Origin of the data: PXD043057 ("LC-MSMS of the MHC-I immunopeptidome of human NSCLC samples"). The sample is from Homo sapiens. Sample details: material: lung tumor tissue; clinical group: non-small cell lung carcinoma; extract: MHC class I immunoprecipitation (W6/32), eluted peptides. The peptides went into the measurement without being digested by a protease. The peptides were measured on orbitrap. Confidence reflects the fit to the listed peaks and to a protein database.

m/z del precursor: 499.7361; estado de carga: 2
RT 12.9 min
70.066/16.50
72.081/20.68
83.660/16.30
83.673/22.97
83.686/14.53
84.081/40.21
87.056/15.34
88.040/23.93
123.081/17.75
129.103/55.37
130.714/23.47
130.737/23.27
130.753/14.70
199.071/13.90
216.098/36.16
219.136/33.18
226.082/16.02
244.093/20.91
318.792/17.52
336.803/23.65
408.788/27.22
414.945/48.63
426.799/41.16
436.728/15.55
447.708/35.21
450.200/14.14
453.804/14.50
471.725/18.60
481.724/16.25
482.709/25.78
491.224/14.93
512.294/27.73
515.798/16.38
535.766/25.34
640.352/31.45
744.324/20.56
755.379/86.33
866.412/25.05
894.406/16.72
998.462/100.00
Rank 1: NEDQTRHV
Estimated probability: 0.99
Mods: none
Elemental formula: C39H63N15O16
Precursor mass error: -0.1 ppm
Matched intensity: 40%
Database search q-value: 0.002
From protein: DNA-directed RNA polymerase II subunit RPB3 (POLR2C, P19387)
Residues: 108-115
Taxon: Homo sapiens
Measured neutral mass: 997.458 Da
Order not fixed by the main ion series: N1-E2, T5-R6, H7-V8
What each peak is:
ion	m/z
Imm-V	72.081
a(1)	87.056
Imm-D	88.040
a(2)	216.098
b(2)-H2O	226.082
b(2)	244.093
precursor-NH3^2+	491.224
y(4)	512.294
y(5)	640.352
b(6)	744.324
y(6)	755.379
y(7)-H2O	866.412
precursor	998.462